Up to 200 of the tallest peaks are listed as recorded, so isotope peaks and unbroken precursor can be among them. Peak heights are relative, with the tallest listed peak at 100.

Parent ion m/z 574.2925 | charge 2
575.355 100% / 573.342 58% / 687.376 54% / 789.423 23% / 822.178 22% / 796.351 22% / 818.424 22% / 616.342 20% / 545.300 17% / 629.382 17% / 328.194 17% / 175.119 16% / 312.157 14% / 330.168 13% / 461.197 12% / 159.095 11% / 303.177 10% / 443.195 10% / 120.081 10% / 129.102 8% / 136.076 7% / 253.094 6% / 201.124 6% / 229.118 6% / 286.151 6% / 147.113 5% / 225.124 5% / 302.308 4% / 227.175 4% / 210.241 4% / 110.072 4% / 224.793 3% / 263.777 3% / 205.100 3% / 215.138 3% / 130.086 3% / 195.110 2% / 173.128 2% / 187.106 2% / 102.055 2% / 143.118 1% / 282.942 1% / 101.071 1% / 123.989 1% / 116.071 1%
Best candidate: (+27.99)-SLTMAALEQR 90%
Modifications: formylation on the N-terminus
Molecular formula: C47H82N14O17S
Precursor error: +0.1 ppm
Backbone bonds with an ion: 7 of 9
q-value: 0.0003
Source protein: Citrate synthase (CHLRE_12g514750v5, A8JHC9)
Residues: 454-463
Precursor neutral mass: 1146.570 Da
Residues the ladder does not order: S1-L2, L7-E8
Assigned peaks: 175.119 y(1), 303.177 y(2), 545.300 y(4), 616.342 y(5), 687.376 y(6), 818.424 y(7), 229.118 b(2), 330.168 b(3), 461.197 b(4), 286.151 y(2)-NH3, 312.157 b(3)-H2O, 443.195 b(4)-H2O, 201.124 a(2), 215.138 internal LT, 101.071 Q immonium, 102.055 E immonium

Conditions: The sample was taken from Chlamydomonas reinhardtii. The protein sample was treated with trypsin for digestion. The measurements were made on Q Exactive HF.